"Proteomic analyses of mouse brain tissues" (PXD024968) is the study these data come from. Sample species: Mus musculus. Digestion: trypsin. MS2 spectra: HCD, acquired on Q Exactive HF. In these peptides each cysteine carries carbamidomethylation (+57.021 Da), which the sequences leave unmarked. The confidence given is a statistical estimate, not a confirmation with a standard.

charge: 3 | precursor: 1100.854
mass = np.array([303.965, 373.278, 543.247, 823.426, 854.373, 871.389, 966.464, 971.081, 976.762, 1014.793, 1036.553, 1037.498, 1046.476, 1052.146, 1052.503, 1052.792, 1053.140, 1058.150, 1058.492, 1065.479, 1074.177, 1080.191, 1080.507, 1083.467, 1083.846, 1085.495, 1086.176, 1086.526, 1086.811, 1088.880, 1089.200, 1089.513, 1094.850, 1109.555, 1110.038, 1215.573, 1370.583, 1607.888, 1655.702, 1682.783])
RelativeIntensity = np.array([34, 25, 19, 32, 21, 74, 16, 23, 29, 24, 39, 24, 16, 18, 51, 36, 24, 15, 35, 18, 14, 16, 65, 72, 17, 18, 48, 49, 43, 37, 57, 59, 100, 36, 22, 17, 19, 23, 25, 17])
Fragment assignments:
m/z 373.28: y3
m/z 543.25: b4
m/z 854.37: b7-NH3
m/z 871.39: b7
m/z 1065.48: b9-H2O
m/z 1083.47: b9
m/z 1094.85: p-H2O 3+
m/z 1109.56: y21 2+
m/z 1215.57: y23 2+
m/z 1370.58: b12
m/z 1607.89: y15
Shortlist:
* QREEQAEPDGTEVADKAAYLTSLNSADLLK with a calcium ion in place of two protons (+37.947 Da) (unlocalised) (confidence 0.40)